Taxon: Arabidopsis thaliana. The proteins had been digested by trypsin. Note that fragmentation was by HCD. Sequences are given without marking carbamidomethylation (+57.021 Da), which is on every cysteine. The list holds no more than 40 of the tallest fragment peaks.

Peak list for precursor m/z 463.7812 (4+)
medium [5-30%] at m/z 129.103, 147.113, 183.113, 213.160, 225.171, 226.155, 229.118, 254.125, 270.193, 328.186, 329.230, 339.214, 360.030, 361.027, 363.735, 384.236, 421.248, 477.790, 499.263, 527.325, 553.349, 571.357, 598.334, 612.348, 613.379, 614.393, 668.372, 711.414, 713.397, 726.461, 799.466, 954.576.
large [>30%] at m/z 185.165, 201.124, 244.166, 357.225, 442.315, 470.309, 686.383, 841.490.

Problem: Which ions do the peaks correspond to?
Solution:
  147.113 y1 +K
  244.166 y2 +P
  613.379 y5 +NRV
  726.461 y6 +I
  363.735 y6^2+
  841.490 y7 +D
  421.248 y7^2+
  954.576 y8 +I
  477.790 y8^2+
  527.325 y9^2+ +V
  270.193 b2 +RL
  357.225 b3 +S
  470.309 b4 +L
  571.357 b5 +T
  686.383 b6 +D
  799.466 b7 +I
  129.103 y1-H2O
  226.155 y2-H2O
  339.214 b3-H2O
  553.349 b5-H2O
  668.372 b6-H2O
  329.230 a3
  442.315 a4
  183.113 internal LS-H2O
  185.165 internal IV-CO
  201.124 internal LS
  213.160 internal IV
  229.118 internal DI
  328.186 internal DIV
  384.236 internal INR
  499.263 internal DINR

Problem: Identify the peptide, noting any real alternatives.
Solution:
- RLSLTDIVIDINRVPK, probability 99%

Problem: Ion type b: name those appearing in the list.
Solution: b2, b3, b4, b5, b6 and b7.